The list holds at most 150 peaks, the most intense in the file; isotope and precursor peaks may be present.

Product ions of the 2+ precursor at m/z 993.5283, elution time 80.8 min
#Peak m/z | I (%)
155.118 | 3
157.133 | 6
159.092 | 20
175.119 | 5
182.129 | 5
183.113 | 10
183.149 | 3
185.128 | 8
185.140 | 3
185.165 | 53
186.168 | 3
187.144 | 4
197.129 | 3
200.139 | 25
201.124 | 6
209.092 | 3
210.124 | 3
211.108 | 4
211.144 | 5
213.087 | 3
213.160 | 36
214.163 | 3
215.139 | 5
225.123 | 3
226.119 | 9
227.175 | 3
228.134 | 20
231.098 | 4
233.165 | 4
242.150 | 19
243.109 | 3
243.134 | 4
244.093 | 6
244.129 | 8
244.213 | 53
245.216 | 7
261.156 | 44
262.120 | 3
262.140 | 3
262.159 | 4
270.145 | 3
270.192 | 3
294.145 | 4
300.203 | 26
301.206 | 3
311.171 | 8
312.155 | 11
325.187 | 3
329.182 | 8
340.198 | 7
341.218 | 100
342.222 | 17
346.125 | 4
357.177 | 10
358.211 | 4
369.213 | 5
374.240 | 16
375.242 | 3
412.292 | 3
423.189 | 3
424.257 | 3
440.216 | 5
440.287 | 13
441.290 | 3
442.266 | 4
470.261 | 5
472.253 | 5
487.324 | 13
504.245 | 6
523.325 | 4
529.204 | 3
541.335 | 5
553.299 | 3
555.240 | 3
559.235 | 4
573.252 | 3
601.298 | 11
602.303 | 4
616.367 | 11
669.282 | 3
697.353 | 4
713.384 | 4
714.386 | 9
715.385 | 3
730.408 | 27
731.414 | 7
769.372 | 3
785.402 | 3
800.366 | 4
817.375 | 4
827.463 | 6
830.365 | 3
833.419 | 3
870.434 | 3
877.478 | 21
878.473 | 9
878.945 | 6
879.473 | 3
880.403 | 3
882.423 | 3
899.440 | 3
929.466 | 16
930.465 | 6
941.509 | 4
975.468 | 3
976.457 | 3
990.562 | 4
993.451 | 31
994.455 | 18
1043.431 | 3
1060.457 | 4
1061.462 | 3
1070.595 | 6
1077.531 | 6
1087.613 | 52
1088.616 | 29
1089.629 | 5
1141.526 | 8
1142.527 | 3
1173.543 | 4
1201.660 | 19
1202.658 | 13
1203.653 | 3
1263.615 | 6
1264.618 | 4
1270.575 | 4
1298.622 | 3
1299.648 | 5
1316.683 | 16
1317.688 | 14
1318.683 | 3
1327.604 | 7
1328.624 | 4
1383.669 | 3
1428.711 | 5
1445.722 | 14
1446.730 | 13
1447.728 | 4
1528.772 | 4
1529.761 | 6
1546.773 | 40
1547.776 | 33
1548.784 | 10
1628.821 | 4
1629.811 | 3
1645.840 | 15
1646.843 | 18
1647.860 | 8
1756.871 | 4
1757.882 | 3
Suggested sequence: VIQVTEDNPLFNELINK
Posterior probability: 0.99
Other candidates: none close
Calculated monoisotopic mass: 1985.0470 Da; Explained intensity: 70%; Bond coverage: 14 of 16; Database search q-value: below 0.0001; Protein match: Ubiquitin carboxyl-terminal hydrolase, putative (EHI_200820, C4M3Y7); Protein positions: 464-480; Species: Entamoeba histolytica; Precursor neutral mass: 1985.042 Da; Order not fixed by the main ion series: V1-I2, N16-K17
Fragment ions: 261.156 [y2] | 374.240 [y3] | 487.324 [y4] | 616.367 [y5] | 730.408 [y6] | 877.478 [y7] | 990.562 [y8] | 1087.613 [y9] | 1201.660 [y10] | 1316.683 [y11] | 1445.722 [y12] | 1546.773 [y13] | 1645.840 [y14] | 213.160 [b2] | 341.218 [b3] | 440.287 [b4] | 541.335 [b5] | 785.402 [b7] | 899.440 [b8] | 244.129 [y2-NH3] | 713.384 [y6-NH3] | 1070.595 [y9-NH3] | 1299.648 [y11-NH3] | 1428.711 [y12-NH3] | 1528.772 [y13-H2O] | 1529.761 [y13-NH3] | 1628.821 [y14-NH3] | 1756.871 [y15-NH3] | 878.945 [y15-NH3++] | 523.325 [b5-H2O] | 882.423 [b8-NH3] | 185.165 [a2] | 412.292 [a4] | 183.113 [int VT-H2O] | 183.149 [int PL-CO] | 200.139 [int QV-CO] | 201.124 [int VT] | 211.144 [int PL] | 213.087 [int TE-H2O] | 215.139 [int EL-CO] | 225.123 [int EL-H2O] | 227.175 [int LI] | 228.134 [int QV] | 231.098 [int TE] | 242.150 [int IQ] | 243.134 [int EL] | 244.093 [int NE] | 262.120 [int FN] | 311.171 [int QVT-H2O] | 325.187 [int NPL] | 329.182 [int QVT] | 346.125 [int TED] | 357.177 [int NEL] | 358.211 [int PLF] | 440.216 [int DNPL] | 442.266 [int IQVT] | 470.261 [int NELI] | 472.253 [int NPLF] | 504.245 [int LFNE] | 601.298 [int PLFNE] | 714.386 [int PLFNEL] | 186.168 [a2 isotope] | 214.163 [b2 isotope] | 262.159 [y2 isotope] | 342.222 [b3 isotope] | 375.242 [y3 isotope] | 441.290 [b4 isotope] | 602.303 [int PLFNE isotope] | 715.385 [int PLFNEL isotope] | 731.414 [y6 isotope] | 1088.616 [y9 isotope] | 1089.629 [y9 2nd isotope] | 1202.658 [y10 isotope] | 1203.653 [y10 2nd isotope] | 1317.688 [y11 isotope] | 1318.683 [y11 2nd isotope] | 1446.730 [y12 isotope] | 1447.728 [y12 2nd isotope] | 1547.776 [y13 isotope] | 1548.784 [y13 2nd isotope] | 1629.811 [y14-NH3 isotope] | 1646.843 [y14 isotope] | 1647.860 [y14 2nd isotope] | 1757.882 [y15-NH3 isotope]

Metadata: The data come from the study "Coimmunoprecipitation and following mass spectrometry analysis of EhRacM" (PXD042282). The sample is from Entamoeba histolytica HM-1:IMSS. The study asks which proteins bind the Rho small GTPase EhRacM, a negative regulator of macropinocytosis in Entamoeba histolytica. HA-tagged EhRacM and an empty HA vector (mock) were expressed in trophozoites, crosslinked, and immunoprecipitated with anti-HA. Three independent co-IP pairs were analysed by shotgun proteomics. Conditions of this sample: strain: HM-1:IMSS; material: trophozoites; genotype: empty vector (pEhEx-HA mock); treatment: DSP crosslinking; medium: BIS medium; extract: anti-HA co-immunoprecipitation eluate. The protein sample was treated with trypsin for digestion. These spectra were measured on Orbitrap Fusion Lumos.